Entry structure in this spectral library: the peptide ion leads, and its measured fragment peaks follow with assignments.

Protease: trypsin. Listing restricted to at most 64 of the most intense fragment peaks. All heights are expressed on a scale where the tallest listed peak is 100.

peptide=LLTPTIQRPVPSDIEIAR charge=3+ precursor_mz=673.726
120.081 23.3%
127.087 65.3%
129.103 13.4%
130.065 82.4%
132.081 10.7%
136.076 54.8%
143.118 11.9%
144.113 29.4%
159.092 59.9%
171.113 41.5%
175.119 40.9% (y1+)
181.097 14.9%
183.149 27.0%
199.108 25.3%
199.181 97.0% (a2+)
211.145 9.7%
215.139 11.3%
227.176 65.6% (b2+)
240.171 95.7%
255.145 16.6%
257.197 35.9%
268.166 64.0%
272.172 51.1%
285.192 16.3%
328.224 10.5% (b3+)
339.203 44.0%
356.229 19.1%
359.241 14.1% (y3+)
377.149 9.5%
394.245 8.3%
409.231 13.9%
422.241 11.7%
448.183 8.3%
450.743 8.9% (y8++)
516.294 60.7%
523.290 13.7%
546.291 14.0%
564.653 9.8% (y15+++)
601.368 28.7% (y5+)
613.315 10.6%
615.365 13.7%
652.354 13.0%
659.377 9.2%
670.357 18.3%
670.827 12.0%
671.347 13.9%
690.884 16.0% (y12++)
706.345 18.0%
747.428 21.2% (y13++)
774.401 8.6%
778.392 15.3%
797.950 37.4% (y14++)
803.434 13.2% (y7+)
837.968 8.9% (y15-NH3++)
846.476 94.2% (y15++)
874.987 14.9%
875.500 14.2%
892.435 73.4%
897.001 37.4% (y16++)
900.478 16.9% (y8+)
991.503 46.9%
1062.540 100.0%
1096.600 17.3% (y10+)
1175.623 12.6%
Confidence: high

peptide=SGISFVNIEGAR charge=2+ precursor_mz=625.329
120.081 29.3% (F immonium)
129.102 13.5%
133.086 14.6%
136.076 50.5%
155.070 7.0%
158.092 7.3% (y1-NH3+)
172.133 9.9%
173.117 6.0%
175.119 41.7% (y1+)
183.113 5.9% (IS-H2O internal)
185.165 85.1%
187.108 6.8%
200.100 6.1%
201.123 9.5% (IS internal)
207.113 18.5% (SF-CO internal)
213.087 10.7%
213.160 34.7%
214.119 6.2% (VN internal)
223.108 15.3%
235.108 19.2% (SF internal)
240.135 7.2% (b3-H2O+)
247.107 6.2%
249.159 6.6%
251.067 9.8%
258.144 17.9% (b3+)
263.107 6.8%
265.141 5.9%
298.117 6.0%
303.177 34.4% (y3+)
326.172 6.3%
327.167 10.7% (b4-H2O+)
345.178 9.2% (b4+)
357.180 6.2% (NIE internal)
361.150 8.8%
371.234 6.2%
384.222 5.7%
392.738 12.2%
409.218 8.2%
415.192 7.6% (y4-NH3+)
432.220 20.6% (y4+)
453.191 5.8%
511.166 17.6%
529.385 5.4%
545.304 13.8% (y5+)
561.295 20.0%
572.390 12.3%
627.324 72.5%
642.325 10.2% (y6-NH3+)
644.413 7.1%
659.347 58.2% (y6+)
741.464 23.8%
758.414 60.2% (y7+)
784.470 10.7%
828.491 18.6%
855.476 6.5%
871.486 7.6%
884.832 5.7%
905.483 49.1% (y8+)
974.526 7.9%
991.557 37.3%
992.522 100.0% (y9+)
1017.547 8.2%
1018.543 10.4%
1034.560 18.2%
Confidence: high

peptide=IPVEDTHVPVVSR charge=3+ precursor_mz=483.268
120.081 19.6%
127.086 8.6%
129.102 7.4%
136.076 24.7%
143.117 3.3%
157.133 9.0%
158.092 4.7% (y1-NH3+)
159.077 5.7%
166.053 4.1%
169.133 31.4%
175.119 15.1% (y1+)
183.149 5.3% (a2+)
185.129 3.3%
193.097 5.0%
197.129 16.0%
211.144 4.3% (b2+)
215.139 6.0%
223.075 11.4%
233.165 3.9%
239.114 7.2%
261.159 3.5%
266.944 5.0%
276.167 3.0%
279.173 15.6% (y5++)
296.194 3.1% (VPV internal)
301.060 3.8%
304.147 3.8%
325.890 3.3%
326.158 22.3%
326.947 10.0%
327.076 3.1%
327.847 6.0%
330.870 15.3%
338.183 5.4% (THV internal)
340.156 15.1%
343.864 7.9%
345.856 93.5%
361.219 8.4% (y3+)
382.700 8.7%
387.820 10.9%
397.736 3.2%
403.867 4.5%
405.224 3.2%
405.861 48.8%
441.199 8.1% (PVED internal)
460.286 8.3% (y4+)
507.793 3.1%
530.795 3.3%
540.311 4.4% (y5-NH3+)
542.246 6.3% (PVEDT internal)
557.341 100.0% (y5+)
582.250 6.8%
590.299 3.7%
612.334 5.1%
619.829 3.4%
635.385 3.4%
651.311 6.4%
656.409 10.8% (y6+)
661.294 5.8%
679.307 13.3% (PVEDTH internal)
778.370 4.7%
779.369 6.4%
894.513 3.4% (y8+)
1009.546 4.5% (y9+)
Confidence: high

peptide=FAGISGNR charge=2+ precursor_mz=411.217
120.081 100.0% (F immonium)
127.087 8.2%
129.102 8.6%
136.076 16.3%
143.118 5.1%
155.118 6.4%
157.108 3.8% (y1-H2O+)
157.134 23.8%
158.092 9.6% (y1-NH3+)
158.942 4.5%
161.002 80.5%
162.998 36.4%
171.149 6.1%
173.128 11.9%
175.119 58.3% (y1+)
176.989 4.8%
183.112 4.6%
185.056 13.3%
185.128 13.6%
191.118 15.8% (a2+)
200.139 5.2%
201.123 15.0%
203.067 9.1%
219.116 32.9% (b2+)
221.006 28.4%
223.001 67.3%
231.061 8.1%
233.165 6.7%
235.106 7.6%
238.129 4.7%
247.111 9.9%
256.141 8.4%
270.937 8.5%
272.167 4.1%
272.883 8.6%
272.936 19.6%
274.154 7.6%
276.135 4.5% (b3+)
287.676 8.1%
290.946 4.3%
296.190 76.3%
314.193 13.9%
314.993 6.5%
315.995 15.8%
316.989 37.8%
332.940 7.2%
353.703 28.4%
394.176 5.1%
402.704 5.0% (prec-NH3++)
427.277 21.7%
433.215 11.7% (y4+)
435.274 4.9%
503.294 7.8%
512.778 4.8%
521.284 12.4%
524.291 4.2%
529.308 5.2%
557.307 6.4%
574.347 14.1%
603.322 20.0% (y6+)
636.309 13.7%
665.327 7.2%
674.358 8.9% (y7+)
707.347 14.9%
Confidence: high

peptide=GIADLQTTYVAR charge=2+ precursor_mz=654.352
120.081 30.4%
127.086 11.0%
129.102 13.1%
130.066 8.0%
133.061 23.6%
133.085 9.3%
136.076 46.3% (Y immonium)
143.118 100.0% (a2+)
155.081 7.6%
159.076 10.4%
171.113 61.6% (b2+)
173.056 14.8%
175.097 7.7%
175.119 37.8% (y1+)
185.091 7.7%
188.417 6.7%
190.082 11.1%
197.128 10.2%
201.123 10.5%
202.028 6.4%
215.140 16.2%
230.113 8.0% (QT internal)
239.175 6.8%
242.150 20.8% (b3+)
243.087 7.6%
246.155 7.4% (y2+)
251.067 16.7%
254.150 8.9%
301.119 7.3%
309.180 13.2%
311.172 10.7%
357.176 19.5% (b4+)
377.145 31.2%
508.288 13.7% (y4+)
544.280 12.8%
609.336 23.1% (y5+)
710.386 50.8% (y6+)
821.416 12.9% (y7-NH3+)
822.422 14.8%
838.440 57.5% (y7+)
878.447 11.1%
933.528 9.0%
951.525 29.1% (y8+)
1066.553 24.0% (y9+)
1137.590 28.4% (y10+)
Confidence: high